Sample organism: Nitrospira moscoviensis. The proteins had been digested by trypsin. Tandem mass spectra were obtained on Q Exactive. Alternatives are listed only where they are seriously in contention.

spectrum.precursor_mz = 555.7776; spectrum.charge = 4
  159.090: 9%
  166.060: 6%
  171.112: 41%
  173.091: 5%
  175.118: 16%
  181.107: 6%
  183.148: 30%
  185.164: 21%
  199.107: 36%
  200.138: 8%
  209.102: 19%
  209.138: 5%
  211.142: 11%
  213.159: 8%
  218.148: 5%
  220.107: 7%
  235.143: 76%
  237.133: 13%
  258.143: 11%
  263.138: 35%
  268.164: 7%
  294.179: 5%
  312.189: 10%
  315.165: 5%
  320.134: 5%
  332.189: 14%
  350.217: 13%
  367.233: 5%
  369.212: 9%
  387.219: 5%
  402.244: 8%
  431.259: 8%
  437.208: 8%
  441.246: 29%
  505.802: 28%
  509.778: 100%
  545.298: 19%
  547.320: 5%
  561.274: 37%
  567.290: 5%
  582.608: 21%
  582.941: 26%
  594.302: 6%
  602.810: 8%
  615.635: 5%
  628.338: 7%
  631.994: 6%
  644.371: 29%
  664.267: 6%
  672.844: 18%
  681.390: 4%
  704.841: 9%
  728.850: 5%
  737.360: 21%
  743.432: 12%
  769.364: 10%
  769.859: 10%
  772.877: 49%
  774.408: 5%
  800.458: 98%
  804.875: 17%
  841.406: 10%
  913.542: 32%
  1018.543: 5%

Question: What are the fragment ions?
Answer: 509.78: y9^2+ | 235.14: a2 | 772.88: y15-CH4SO^2+ | 263.14: b2 | 441.25: y8^2+ | 582.94: y16^3+ isotope | 582.61: y16^3+ | 737.36: y14-CH4SO^2+ | 672.84: y13-CH4SO^2+ | 804.88: y15^2+ | 175.12: y1 | 350.22: internal IVH | 769.86: y14^2+ isotope | 769.36: y14^2+ | 704.84: y13^2+ | 602.81: y11^2+ | 402.24: y4 | 628.34: y6 | 594.30: y11-NH3^2+ | 1018.54: y9 | 615.64: y17^3+ | 567.29: y10^2+

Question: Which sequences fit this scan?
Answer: YVIVHAEGM(ox)ADHPRPELGGR (prob. 99%)
Likely interfering peptide: TPIGVVNVNAK [z=2] - 199.11: b2 | 218.15: y2 | 312.19: b3 | 332.19: y3 | 369.21: b4 | 431.26: y4 | 545.30: y5 | 644.37: y6 | 681.39: b7 | 800.46: y8 | 913.54: y9